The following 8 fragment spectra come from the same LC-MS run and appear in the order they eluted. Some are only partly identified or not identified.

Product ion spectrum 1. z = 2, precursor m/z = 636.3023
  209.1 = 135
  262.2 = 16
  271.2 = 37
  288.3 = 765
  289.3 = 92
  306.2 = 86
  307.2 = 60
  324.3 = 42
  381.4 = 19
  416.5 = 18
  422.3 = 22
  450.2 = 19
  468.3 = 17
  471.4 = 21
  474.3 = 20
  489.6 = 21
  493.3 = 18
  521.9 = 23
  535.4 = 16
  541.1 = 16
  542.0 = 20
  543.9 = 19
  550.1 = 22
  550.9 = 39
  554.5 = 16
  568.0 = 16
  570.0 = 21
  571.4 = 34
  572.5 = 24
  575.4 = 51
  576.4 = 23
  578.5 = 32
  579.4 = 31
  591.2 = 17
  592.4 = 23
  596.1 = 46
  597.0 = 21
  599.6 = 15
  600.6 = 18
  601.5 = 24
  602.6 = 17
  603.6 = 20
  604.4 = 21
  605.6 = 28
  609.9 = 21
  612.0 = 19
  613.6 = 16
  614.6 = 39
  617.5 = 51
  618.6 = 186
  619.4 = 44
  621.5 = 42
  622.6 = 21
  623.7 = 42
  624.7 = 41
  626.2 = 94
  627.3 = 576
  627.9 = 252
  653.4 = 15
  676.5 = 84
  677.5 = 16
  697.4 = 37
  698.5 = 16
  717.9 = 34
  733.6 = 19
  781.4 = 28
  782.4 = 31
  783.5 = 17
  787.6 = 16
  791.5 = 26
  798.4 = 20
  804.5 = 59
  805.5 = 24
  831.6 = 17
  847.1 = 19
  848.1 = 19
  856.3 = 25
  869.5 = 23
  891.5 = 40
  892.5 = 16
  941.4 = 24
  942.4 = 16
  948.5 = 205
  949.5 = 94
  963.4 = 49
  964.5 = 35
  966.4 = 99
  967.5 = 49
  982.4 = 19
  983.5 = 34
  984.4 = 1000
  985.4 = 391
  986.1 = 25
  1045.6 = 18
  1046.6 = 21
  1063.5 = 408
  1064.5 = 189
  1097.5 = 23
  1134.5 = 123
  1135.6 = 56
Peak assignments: y2 +IR = 288.3 | y5 +TAD = 575.4 | y6 +T = 676.5 | y7 +Q = 804.5 | y8 +S = 891.5 | y9 +G = 948.5 | y10 +N(deam) = 1063.5 | y11 +A = 1134.5 | b2 +HA = 209.1 | b3 +N(deam) = 324.3 | b7 = 697.4 | b8 +T = 798.4 | b9 +A = 869.5 | b10 +D = 984.4 | b11 +I = 1097.5 | y2-17 = 271.2 | y10-17 = 1046.6 | b3-18 = 306.2 | b8-17 = 781.4 | b10-18 = 966.4 | precursor-18(2+) = 627.3 | y5+i = 576.4 | y6+i = 677.5 | b7+i = 698.5 | y7+i = 805.5 | y8+i = 892.5 | y9+i = 949.5 | b10+i = 985.4 | y10+i = 1064.5 | y11+i = 1135.6
Assignment: HAN(deam)GSQTTADIR 99%
Formula: C50H82N18O21
Error: -0.1 ppm
Matched intensity: 67%
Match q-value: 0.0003

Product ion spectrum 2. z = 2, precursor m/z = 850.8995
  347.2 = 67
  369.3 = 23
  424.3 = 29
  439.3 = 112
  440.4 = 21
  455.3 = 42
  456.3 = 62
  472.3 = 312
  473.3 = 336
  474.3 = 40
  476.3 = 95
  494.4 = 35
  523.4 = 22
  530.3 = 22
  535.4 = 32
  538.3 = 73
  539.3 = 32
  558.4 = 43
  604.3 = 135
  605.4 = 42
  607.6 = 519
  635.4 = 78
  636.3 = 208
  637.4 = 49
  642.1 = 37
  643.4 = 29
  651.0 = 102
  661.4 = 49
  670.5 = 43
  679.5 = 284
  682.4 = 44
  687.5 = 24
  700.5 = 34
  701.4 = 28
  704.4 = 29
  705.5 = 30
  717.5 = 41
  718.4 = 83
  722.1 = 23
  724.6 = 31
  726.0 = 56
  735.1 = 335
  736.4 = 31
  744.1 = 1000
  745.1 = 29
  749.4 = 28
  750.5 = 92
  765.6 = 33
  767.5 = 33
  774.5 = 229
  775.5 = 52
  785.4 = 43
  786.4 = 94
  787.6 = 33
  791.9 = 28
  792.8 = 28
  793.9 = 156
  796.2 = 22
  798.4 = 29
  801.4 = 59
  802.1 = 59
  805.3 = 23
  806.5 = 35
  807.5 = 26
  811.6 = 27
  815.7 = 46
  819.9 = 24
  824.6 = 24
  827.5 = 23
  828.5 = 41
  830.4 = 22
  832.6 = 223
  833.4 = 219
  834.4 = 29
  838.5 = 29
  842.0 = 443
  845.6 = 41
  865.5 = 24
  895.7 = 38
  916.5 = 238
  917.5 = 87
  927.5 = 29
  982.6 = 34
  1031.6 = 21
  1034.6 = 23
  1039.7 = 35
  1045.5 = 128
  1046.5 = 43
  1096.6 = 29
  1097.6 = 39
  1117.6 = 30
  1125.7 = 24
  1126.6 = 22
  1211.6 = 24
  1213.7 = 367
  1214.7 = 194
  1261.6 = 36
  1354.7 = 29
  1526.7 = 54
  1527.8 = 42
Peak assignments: y3 +YTR = 439.3 | y4 +V = 538.3 | y6 +SV = 724.6 | y7 +N = 838.5 | y8 +G = 895.7 | y9 +S = 982.6 | y10 +N = 1096.6 | y11 +D = 1211.6 | y14(2+) +AGC(cam) = 750.5 | y15(2+) +S = 793.9 | b6 = 604.3 | b7 +N = 718.4 | b8 +S = 805.3 | b13 = 1261.6 | y12-17 = 1354.7 | b11-18 = 1045.5 | y3+i = 440.4 | y4+i = 539.3 | b6+i = 605.4
Assignment: LSAGC(cam)DNSGNSVVYTR with an M+1 precursor 90%; alternatively VDEGSPAEAAGLKEGDR 5%
The evidence is split between these peptides.
Formula: C68H110N22O27S
Matched intensity: 13%
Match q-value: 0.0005

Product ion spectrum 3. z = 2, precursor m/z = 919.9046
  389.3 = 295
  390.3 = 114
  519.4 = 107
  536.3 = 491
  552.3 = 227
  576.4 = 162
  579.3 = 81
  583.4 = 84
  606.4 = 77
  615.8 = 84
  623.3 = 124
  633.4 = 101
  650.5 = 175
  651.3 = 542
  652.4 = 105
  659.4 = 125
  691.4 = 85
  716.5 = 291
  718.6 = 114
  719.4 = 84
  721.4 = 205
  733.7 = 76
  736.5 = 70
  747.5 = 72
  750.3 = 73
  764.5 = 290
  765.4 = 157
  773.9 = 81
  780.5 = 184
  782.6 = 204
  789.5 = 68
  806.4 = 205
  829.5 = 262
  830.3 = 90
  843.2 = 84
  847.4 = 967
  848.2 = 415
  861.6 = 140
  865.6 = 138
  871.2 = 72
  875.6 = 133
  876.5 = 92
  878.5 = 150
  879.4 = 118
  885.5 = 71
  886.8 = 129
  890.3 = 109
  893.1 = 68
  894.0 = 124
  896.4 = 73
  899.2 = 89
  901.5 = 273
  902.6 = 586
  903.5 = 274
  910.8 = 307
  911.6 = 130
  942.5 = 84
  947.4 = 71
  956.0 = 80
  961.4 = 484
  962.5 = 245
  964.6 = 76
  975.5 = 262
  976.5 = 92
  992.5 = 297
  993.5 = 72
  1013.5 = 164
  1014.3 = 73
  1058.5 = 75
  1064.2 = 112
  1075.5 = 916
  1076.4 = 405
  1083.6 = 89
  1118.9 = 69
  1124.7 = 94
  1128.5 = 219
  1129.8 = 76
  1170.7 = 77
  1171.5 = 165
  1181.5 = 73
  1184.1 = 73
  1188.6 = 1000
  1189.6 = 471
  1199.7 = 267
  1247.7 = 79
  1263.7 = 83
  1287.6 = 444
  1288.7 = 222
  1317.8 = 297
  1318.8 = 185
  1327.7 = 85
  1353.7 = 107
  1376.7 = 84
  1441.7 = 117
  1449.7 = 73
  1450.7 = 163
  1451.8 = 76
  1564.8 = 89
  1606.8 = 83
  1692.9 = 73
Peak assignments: y3 +NEK = 390.3 | y4 +E = 519.4 | y5 +G = 576.4 | y6 +C(pam) = 750.3 | y7 +P = 847.4 | y8 +N = 961.4 | y9 +N = 1075.5 | y10 +I = 1188.6 | y11 +V = 1287.6 | y12 +Y = 1450.7 | y13(2+) +L = 782.6 | b3 +C(cam)DL = 389.3 | b4 +Y = 552.3 | b5 +V = 651.3 | b6 +I = 764.5 | b7 +N = 878.5 | b8 +N = 992.5 | b10 +PC(pam) = 1263.7 | b12 +GE = 1449.7 | b14 +NE = 1692.9 | y9-17 = 1058.5 | y10-17 = 1171.5 | b8-17 = 975.5 | a5 = 623.3 | a6 = 736.5 | a8 = 964.6 | precursor-18(2+) = 910.8 | b5+i = 652.4 | b6+i = 765.4 | y7+i = 848.2 | y8+i = 962.5 | b8-17+i = 976.5 | b8+i = 993.5 | y9+i = 1076.4 | y10+i = 1189.6 | y11+i = 1288.7 | y12+i = 1451.8
Assignment: C(cam)DLYVINNPC(pam)GENEK 90%
Formula: C76H119N21O28S2
Error: -1.5 ppm
Matched intensity: 54%
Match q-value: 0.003
Protein match: Fibrillin-1 (A0A8W8NHU5)

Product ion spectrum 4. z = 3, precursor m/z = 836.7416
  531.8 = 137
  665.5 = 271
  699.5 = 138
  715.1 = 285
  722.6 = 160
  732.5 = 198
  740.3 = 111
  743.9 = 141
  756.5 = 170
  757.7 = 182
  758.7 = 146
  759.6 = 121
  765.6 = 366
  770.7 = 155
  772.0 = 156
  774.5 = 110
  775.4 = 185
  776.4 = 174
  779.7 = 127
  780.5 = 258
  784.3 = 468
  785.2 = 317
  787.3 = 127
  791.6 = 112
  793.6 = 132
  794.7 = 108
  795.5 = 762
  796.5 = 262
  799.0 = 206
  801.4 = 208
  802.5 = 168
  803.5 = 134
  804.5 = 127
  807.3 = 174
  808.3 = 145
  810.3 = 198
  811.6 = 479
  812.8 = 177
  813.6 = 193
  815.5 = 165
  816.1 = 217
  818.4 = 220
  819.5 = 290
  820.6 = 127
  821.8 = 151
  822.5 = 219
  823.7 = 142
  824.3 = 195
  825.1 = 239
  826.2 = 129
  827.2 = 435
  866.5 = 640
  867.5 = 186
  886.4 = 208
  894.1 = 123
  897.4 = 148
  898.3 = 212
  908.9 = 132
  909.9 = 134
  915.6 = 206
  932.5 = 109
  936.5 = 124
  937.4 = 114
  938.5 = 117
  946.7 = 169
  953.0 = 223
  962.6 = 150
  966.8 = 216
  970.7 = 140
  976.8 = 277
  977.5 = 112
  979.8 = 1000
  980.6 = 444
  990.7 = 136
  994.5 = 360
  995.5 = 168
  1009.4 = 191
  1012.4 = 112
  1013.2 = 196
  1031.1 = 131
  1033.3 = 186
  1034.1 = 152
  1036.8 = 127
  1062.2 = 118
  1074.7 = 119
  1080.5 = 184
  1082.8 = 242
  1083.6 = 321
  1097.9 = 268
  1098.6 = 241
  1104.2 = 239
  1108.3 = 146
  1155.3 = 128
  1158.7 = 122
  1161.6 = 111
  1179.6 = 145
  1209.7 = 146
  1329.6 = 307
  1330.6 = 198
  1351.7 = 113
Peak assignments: y6 = 795.5 | y8 +QA = 994.5 | y11 +N(deam)GY = 1329.6 | y11(2+) = 665.5 | y12(2+) +V = 715.1 | y13(2+) +T = 765.6 | b11 = 1179.6 | b13 +N(deam)G = 1351.7 | y7 or b8 = 866.5 | y6+i = 796.5 | y8+i = 995.5 | y11+i = 1330.6
Assignment: IGHNSEDLITVN(deam)GYQAPNFYVR 80%

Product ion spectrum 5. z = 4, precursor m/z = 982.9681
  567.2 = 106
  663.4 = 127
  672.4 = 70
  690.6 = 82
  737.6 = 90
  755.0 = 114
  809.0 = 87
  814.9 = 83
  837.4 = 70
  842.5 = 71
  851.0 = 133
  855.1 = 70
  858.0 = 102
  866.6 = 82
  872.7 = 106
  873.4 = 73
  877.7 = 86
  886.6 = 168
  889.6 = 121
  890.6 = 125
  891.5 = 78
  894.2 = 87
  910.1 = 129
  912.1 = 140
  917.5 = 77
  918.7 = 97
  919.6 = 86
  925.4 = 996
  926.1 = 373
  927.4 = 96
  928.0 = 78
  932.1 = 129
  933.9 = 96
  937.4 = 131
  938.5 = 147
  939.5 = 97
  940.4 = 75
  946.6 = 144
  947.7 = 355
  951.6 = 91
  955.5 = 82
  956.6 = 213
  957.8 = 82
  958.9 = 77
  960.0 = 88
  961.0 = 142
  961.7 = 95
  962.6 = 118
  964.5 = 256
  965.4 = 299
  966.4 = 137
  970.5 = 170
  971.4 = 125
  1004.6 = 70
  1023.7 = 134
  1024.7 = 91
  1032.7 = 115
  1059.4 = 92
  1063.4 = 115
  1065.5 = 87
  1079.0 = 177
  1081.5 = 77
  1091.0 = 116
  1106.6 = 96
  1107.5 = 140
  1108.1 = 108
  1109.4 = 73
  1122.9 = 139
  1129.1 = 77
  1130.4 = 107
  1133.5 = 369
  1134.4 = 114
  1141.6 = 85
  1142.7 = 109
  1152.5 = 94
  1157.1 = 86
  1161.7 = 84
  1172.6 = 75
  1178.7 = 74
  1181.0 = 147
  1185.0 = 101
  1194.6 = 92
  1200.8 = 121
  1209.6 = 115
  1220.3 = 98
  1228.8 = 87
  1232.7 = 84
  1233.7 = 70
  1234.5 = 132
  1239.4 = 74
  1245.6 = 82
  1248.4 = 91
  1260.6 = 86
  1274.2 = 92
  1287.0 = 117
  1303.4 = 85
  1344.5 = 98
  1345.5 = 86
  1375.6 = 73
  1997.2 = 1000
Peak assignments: y8 = 873.4 | y10 +PY = 1133.5 | y11 +V = 1232.7 | y19(2+) = 1079.0 | y20(2+) +G = 1107.5 | y21(2+) +F = 1181.0 | y22(2+) +G = 1209.6 | y23(2+) +E = 1274.2 | b10 = 947.7 | b18(2+) = 886.6 | b24(2+) = 1248.4 | b19-18(2+) = 926.1 | b24-18(2+) = 1239.4 | y10+i = 1134.4 | y11+i = 1233.7
Assignment: TLAAISSSTDPSSYEGFGPYM(ox)PGYSLVPYNDLAALEK with an M+1 precursor 90%
Formula: C177H263N39O60S
Matched intensity: 19%
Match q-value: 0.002

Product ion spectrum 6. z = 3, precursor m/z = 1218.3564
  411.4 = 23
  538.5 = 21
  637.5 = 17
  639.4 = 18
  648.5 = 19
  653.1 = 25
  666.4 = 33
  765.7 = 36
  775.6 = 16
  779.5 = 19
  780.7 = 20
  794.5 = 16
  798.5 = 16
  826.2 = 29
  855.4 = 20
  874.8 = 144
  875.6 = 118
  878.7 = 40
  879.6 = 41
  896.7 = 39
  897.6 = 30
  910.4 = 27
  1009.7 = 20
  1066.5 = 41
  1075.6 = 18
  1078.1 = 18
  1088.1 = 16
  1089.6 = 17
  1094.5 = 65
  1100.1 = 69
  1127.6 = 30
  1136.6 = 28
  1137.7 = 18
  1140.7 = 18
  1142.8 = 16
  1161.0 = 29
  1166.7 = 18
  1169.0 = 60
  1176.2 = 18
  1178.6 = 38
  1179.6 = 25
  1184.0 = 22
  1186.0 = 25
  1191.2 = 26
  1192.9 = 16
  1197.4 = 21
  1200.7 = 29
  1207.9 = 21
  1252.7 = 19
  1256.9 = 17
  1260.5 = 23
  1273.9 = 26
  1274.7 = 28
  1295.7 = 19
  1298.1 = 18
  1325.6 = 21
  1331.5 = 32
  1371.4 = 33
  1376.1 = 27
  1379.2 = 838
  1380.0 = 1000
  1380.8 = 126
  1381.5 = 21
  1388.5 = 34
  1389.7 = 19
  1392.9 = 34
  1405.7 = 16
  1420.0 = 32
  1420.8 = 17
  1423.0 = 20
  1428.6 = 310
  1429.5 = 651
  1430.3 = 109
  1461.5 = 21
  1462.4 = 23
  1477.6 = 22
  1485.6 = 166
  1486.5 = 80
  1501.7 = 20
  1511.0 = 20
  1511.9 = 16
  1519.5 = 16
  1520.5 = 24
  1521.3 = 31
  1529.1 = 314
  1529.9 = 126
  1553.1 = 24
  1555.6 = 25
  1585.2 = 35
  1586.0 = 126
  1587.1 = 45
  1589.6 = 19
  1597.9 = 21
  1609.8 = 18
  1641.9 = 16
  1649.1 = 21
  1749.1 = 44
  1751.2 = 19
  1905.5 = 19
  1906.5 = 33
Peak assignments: y16 = 1749.1 | y16(2+) = 874.8 | y26(2+) = 1379.2 | y27(2+) +V = 1428.6 | y28(2+) +I = 1485.6 | y29(2+) +S = 1529.1 | b8 = 896.7 | b6-18 = 666.4
Assignment: ELLQLSIVPILNTNDAVAPPPQIDKDLQ(deam)GVISLK 40%; alternatively ELLQLSIVPILNTNDAVAPPPQ(deam)IDKDLQGVISLK 35%
These differ only in where the modification sits.

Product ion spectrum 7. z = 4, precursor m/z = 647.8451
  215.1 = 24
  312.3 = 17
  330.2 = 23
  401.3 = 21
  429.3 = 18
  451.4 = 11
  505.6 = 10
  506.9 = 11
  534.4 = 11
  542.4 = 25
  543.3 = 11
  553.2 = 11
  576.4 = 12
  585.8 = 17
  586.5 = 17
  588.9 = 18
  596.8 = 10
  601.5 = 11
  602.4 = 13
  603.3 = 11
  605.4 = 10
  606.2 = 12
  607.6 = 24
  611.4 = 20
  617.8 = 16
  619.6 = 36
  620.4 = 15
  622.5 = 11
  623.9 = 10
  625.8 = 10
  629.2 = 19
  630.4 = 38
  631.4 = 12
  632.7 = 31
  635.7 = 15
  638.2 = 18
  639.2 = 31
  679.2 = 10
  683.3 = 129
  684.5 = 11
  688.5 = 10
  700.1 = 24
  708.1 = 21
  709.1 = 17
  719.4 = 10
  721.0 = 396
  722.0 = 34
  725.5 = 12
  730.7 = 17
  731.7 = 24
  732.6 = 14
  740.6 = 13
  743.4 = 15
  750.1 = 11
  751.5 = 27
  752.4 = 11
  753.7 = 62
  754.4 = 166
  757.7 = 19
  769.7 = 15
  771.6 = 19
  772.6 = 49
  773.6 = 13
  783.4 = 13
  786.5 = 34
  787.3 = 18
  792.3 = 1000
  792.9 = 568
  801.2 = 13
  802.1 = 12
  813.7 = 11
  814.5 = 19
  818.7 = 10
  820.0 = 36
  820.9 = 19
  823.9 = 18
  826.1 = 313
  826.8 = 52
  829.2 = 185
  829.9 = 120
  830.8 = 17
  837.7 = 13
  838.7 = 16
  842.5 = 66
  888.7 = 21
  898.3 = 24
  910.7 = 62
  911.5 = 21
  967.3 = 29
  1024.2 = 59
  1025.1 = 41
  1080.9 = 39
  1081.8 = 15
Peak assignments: y12(2+) = 708.1 | y13(2+) +E = 772.6 | y14(2+) +L = 829.2 | y15(2+) +Y = 910.7 | y16(2+) +L = 967.3 | y17(2+) +N = 1024.2 | y17(3+) = 683.3 | y18(3+) +I = 721.0 | y20(3+) +DV = 792.3 | y21(3+) +T = 826.1 | b2 +LT = 215.1 | b3 +D = 330.2 | b7-18 = 751.5 | b7-18+i = 752.4
Assignment: LTDVINLYLELMSAHRGEVIC(pam)K 60%

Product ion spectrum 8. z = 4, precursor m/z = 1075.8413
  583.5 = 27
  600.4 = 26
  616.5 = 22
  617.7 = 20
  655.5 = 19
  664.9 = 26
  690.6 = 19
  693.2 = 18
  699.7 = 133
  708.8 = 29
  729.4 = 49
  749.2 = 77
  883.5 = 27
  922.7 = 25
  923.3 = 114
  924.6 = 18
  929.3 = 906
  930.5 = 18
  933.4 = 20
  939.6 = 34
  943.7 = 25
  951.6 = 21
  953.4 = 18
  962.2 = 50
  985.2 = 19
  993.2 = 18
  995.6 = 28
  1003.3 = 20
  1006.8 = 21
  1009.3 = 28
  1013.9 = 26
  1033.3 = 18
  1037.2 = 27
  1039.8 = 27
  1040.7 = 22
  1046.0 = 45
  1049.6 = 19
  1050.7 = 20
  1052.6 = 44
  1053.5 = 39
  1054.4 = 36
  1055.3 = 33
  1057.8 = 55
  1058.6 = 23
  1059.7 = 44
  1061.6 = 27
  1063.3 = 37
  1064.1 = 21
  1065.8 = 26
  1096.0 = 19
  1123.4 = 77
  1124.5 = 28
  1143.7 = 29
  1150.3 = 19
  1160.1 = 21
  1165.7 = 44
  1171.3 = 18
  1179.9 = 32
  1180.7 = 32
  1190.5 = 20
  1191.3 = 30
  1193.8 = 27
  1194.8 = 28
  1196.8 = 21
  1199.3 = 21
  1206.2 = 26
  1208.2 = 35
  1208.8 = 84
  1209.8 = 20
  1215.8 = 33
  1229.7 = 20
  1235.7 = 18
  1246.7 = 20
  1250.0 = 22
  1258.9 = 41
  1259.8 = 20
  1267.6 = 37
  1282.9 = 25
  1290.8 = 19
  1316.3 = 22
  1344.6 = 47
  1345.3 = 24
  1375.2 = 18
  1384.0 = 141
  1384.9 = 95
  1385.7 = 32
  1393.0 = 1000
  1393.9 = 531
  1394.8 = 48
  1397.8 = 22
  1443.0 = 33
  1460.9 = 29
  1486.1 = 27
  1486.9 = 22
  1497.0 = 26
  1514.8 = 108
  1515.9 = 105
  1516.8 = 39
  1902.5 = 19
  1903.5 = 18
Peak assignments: y21(2+) = 1179.9 | y22(2+) +G = 1208.2 | y23(2+) +T = 1258.9 | y26(2+) +PGN = 1393.0 | y26(3+) = 929.3 | y28(2+) +SV = 1486.1 | b6 = 616.5 | b7 +I = 729.4 | b9 +PI = 939.6 | b10 +L = 1052.6 | b11 +L = 1165.7 | b14 +YSV = 1514.8 | y26-18(2+) = 1384.0 | b13-18 = 1397.8 | b13-18(2+) = 699.7 | y26-17(3+) or y26-18(3+) = 923.3 | b14+i = 1515.9
Assignment: VADDSKIPILLYSVPGNTGIDLDPEVIIVLSC(cam)HPNIIGLK with an M+2 precursor 75%; alternatively VADDSKIPILLYSVPGN(deam)TGIDLDPEVIIVLSC(cam)HPNIIGLK with an M+1 precursor 10%
A deamidated peptide is hard to tell from a heavier isotope of the unmodified one.
Protein match: 4-hydroxy-2-oxoglutarate aldolase, mitochondrial (A0A8W8J396)

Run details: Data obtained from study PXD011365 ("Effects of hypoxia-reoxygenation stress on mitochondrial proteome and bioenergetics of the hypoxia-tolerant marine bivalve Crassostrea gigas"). The sample was sourced from Magallana gigas. The sample: material: gill mitochondria; extract: phosphoprotein-enriched mitochondrial proteins. The enzyme used for digestion was trypsin. Ion dissociation was performed by CID. Fragment m/z values are accurate only to about 0.5.